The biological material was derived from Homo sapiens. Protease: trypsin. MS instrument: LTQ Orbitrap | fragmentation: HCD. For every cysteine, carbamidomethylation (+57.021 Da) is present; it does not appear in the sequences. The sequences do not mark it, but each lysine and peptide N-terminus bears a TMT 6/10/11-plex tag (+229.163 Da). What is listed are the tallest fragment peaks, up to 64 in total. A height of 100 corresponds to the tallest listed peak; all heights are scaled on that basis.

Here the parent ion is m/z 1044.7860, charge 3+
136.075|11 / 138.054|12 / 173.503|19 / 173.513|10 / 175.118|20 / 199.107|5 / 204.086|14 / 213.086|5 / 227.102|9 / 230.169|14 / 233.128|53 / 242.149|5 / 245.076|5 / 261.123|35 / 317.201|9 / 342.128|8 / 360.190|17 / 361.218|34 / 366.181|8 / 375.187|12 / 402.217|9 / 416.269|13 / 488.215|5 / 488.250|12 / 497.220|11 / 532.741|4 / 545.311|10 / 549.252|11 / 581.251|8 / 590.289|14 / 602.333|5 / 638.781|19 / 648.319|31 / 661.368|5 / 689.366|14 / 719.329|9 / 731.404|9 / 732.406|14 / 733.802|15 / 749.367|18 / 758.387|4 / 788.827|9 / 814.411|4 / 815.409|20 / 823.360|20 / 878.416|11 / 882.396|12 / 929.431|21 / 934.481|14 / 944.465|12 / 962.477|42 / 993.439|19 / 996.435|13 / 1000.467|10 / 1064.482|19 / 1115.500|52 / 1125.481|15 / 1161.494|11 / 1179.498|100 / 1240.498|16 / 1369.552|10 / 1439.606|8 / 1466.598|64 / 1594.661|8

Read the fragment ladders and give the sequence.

The precursor's neutral mass is 3131.336 Da, given m/z 1044.7860 and charge 3+.

From the C-terminus, the y series, with water plus one proton (19.018) as its origin:
y1 175.118: +156.100 = R
y3 361.218: +186.100 = possibly S + V (order not shown)
y5 590.289: +229.071 = possibly D + N (order not shown)
y6 719.329: +129.040 = E
y7 882.396: +163.067 = Y
y8 996.435: +114.039 = N
y9 1125.481: +129.046 = E
y10 1240.498: +115.017 = D
y11 1369.552: +129.054 = E
y12 1466.598: +97.046 = P
y13 1594.661: +128.063 = Q
Last y -> MH+ (whole peptide): 1537.68 = an unresolved gap

Starting from a proton (1.007), the b series reads from the N-terminus:
b2 402.217: +401.210 = possibly D + G, after taking off the terminal +229.16 (order not shown)
b3 549.252: +147.035 = M(+15.99)
b4 648.319: +99.067 = V
b5 749.367: +101.048 = T
b6 878.416: +129.049 = E
b7 993.439: +115.023 = D
b8 1064.482: +71.043 = A
b9 1179.498: +115.016 = D
b11 1439.606: +260.108 = possibly L/I + M(+15.99), or P + Y (order not shown)

From b 1439.606, y 1594.661 and the neutral mass: 99.08 = V

Combined: [gap 401.210]M[Oxidation]VTEDAD[gap 260.108]VQPEDENYE[gap 229.071][gap 186.100]R. These steps give only the mass of each gap.

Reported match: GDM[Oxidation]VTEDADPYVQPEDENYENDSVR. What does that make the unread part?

401.210: [TMT6plex]-GD, 401.211 by calculation
260.108: PY, 260.116 by calculation
229.071: ND, 229.070 by calculation
186.100: SV, 186.100 by calculation
Total: 3131.335 Da calculated, 3131.336 Da from the precursor.

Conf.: 99%
Ions assigned: imm. Y 136.08, y1 175.12, internal-PE-CO 199.11, internal-DP 213.09, internal-PE 227.10, whole tag 230.17, internal-PY-CO 233.13, internal-ED 245.08, internal-PY 261.12, internal-PED 342.13, internal-PYV 360.19, y3 361.22, b2 402.22, internal-PYVQ 488.25, b3 549.25, y5 590.29, b4 648.32, y6 719.33, y12++ 733.80, b5 749.37, y13-H2O++ 788.83, b6-CH4SO 814.41, b6 878.42, y7 882.40, b7 993.44, y8 996.44, b8 1064.48, b9-CH4SO 1115.50, y9 1125.48, b9-H2O 1161.49, b9 1179.50, y10 1240.50, y11 1369.55, b11 1439.61, y12 1466.60, y13 1594.66